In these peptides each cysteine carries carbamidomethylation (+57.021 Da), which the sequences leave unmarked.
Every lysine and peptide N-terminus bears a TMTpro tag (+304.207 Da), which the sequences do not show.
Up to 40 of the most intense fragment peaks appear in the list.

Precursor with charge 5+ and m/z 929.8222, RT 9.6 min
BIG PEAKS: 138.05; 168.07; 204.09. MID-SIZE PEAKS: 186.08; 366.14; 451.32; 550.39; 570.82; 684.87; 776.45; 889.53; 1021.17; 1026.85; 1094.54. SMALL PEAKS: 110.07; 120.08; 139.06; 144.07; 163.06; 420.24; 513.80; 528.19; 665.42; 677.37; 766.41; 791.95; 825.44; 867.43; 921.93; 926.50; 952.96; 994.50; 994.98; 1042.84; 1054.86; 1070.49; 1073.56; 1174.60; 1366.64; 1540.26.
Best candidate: DGSIVIHNLDYSDNGTFTCDVK plus an N-glycan near 1566 Da; its composition is open, taking the precursor as the M+1 isotope peak
Confidence: strong, 90%
Measured neutral mass: 4644.075 Da
Ion assignments: 451.32: y1 +K | 550.39: y2 +V | 665.42: y3 +D | 825.44: y4 +C | 926.50: y5 +T | 1073.56: y6 +F | 1174.60: y7 +T | 420.24: b1 +D | 677.37: b4 +GSI | 776.45: b5 +V | 889.53: b6 +I | 513.80: b7++ +H | 570.82: b8++ +N | 684.87: b10++ +LD | 766.41: b11++ +Y | 867.43: b13++ +SD | 952.96: b15++ +NG | 994.50: b16-H2O++ | 994.98: b16-NH3++ | 138.05: HexNAc fragment oxonium | 144.07: HexNAc fragment oxonium | 168.07: HexNAc-2H2O oxonium | 186.08: HexNAc-H2O oxonium | 204.09: HexNAc oxonium | 366.14: HexHexNAc oxonium | 528.19: Hex2HexNAc oxonium | 1026.85: Y0+++ | 1094.54: Y1+++ | 110.07: Imm-H | 120.08: Imm-F | 139.06: HexNAc fragment oxonium isotope

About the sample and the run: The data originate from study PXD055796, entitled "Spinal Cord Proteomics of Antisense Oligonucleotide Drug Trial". This one is from Homo sapiens. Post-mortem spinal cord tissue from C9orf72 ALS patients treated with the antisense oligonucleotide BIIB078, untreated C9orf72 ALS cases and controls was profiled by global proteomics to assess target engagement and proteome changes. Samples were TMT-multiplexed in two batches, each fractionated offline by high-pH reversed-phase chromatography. Sample details: run type: fraction series; material: spinal cord tissue; extract: high-pH reversed-phase peptide fraction; fraction: 60. Digested with trypsin. Spectra were recorded on Orbitrap Astral using HCD fragmentation.